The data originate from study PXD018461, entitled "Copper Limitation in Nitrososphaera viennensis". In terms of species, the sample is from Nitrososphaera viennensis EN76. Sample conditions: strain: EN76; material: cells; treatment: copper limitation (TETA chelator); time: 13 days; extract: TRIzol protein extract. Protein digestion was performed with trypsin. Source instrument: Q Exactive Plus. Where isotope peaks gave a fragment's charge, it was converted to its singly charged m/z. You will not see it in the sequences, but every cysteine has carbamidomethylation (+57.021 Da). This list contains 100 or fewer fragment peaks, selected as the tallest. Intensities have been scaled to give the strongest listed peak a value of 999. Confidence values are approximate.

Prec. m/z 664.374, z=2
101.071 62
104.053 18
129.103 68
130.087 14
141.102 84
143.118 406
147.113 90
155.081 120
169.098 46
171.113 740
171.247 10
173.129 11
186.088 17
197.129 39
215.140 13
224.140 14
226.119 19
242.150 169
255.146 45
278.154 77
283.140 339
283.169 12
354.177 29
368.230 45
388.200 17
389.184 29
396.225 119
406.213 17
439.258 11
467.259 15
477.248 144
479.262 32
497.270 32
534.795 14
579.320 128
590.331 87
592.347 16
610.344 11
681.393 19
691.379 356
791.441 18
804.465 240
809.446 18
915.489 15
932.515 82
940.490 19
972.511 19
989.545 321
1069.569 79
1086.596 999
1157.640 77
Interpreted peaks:
101.07  imm Q
104.05  imm M
129.10  y1-H2O+
130.09  y1-NH3+
141.10  internal AP-CO
143.12  a2+
147.11  y1+
155.08  internal PG
169.10  internal AP
171.11  b2+
186.09  internal GQ
197.13  internal LT-H2O
215.14  internal LT
224.14  b3-H2O+
226.12  internal APG
242.15  b3+
278.15  y2+
283.14  internal PGQ
354.18  internal APGQ
368.23  a5+
388.20  y3-H2O+
389.18  y3-NH3+
396.23  b5+
406.21  y3+
477.25  y4+
497.27  internal PGQLT
534.80  y10-H2O++
579.32  y11++
590.33  y5+
691.38  y6+
804.47  y7+
915.49  y8-NH3+
932.52  y8+
972.51  y9-NH3+
989.55  y9+
1069.57  y10-NH3+
1086.60  y10+
1157.64  y11+
Assignment: AVAPGQLTIAQMK (prob. 99%)
Formula: C58H102N16O17S; Matched intensity: 96%; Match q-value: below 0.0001; Protein match: 3-dehydroquinate dehydratase (aroD, A0A060HHF2)